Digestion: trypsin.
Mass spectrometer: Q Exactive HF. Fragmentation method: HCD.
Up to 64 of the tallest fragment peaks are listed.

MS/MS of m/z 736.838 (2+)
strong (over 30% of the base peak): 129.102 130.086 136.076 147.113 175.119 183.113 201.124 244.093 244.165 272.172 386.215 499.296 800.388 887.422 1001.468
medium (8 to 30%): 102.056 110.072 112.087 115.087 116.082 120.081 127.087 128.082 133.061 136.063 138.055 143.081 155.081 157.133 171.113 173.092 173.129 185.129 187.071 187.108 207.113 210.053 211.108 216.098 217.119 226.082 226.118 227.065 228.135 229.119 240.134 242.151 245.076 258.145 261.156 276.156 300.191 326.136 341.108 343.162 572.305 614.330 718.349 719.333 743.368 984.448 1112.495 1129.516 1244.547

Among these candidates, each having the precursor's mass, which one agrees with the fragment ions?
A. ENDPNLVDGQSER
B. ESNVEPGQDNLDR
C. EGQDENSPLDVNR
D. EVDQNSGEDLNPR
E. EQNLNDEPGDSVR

Answer: D (EVDQNSGEDLNPR).

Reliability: high
Peak labels: a2 (201.124), y2 (272.172), y1 (175.119), y8 (887.422), internal DQ (244.093), y9 (1001.468), y7 (800.388), y3 (386.215), y4 (499.296), y5 (614.330), b2-H2O (211.108), a1 (102.056), y11 (1244.547), internal DQ-CO (216.098), b2 (229.119), b3-H2O (326.136), internal VDQ (343.162), internal LN (228.135), y9-NH3 (984.448), internal GE (187.071), Imm-R-NH3 (112.087), y10-NH3 (1112.495), internal ED-H2O (227.065), y6 (743.368), internal ED (245.076), y10 (1129.516)